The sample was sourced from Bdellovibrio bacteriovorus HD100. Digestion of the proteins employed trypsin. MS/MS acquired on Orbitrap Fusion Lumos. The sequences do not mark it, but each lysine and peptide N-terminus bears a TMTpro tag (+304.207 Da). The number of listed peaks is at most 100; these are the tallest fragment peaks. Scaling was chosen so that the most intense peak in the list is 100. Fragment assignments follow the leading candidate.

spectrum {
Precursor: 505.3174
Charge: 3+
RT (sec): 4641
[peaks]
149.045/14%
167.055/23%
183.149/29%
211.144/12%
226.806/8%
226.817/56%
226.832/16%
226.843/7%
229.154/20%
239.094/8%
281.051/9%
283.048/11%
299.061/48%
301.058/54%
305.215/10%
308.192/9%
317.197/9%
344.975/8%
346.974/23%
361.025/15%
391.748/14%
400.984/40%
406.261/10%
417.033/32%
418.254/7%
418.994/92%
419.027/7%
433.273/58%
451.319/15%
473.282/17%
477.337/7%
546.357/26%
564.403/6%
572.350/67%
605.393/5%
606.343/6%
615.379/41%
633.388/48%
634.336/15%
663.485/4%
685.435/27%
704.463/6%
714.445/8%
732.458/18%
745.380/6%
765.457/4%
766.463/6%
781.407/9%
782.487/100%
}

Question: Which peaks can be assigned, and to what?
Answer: y4 = 473.282, y5 +V = 572.350, y6 +I = 685.435, y7 +P = 782.487, y7²⁺ = 391.748, b1 +Q = 433.273, b2 +L = 546.357, b3 +S = 633.388, b4 +V = 732.458, y7-NH3 = 765.457, b3-H2O = 615.379, b4-H2O = 714.445, a3 = 605.393, a4 = 704.463, cleaved tag = 305.215

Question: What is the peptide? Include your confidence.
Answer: QLSVPIVQLGR (secure, 99%)

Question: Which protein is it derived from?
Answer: histidine kinase (ntrY, Q6MIW0), residues 329 to 339.

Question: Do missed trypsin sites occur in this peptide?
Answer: None were missed.

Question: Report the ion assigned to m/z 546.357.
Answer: The ion b2 gives the peak at m/z 546.357; it corresponds to the first 2 residues (QL), charge 1+.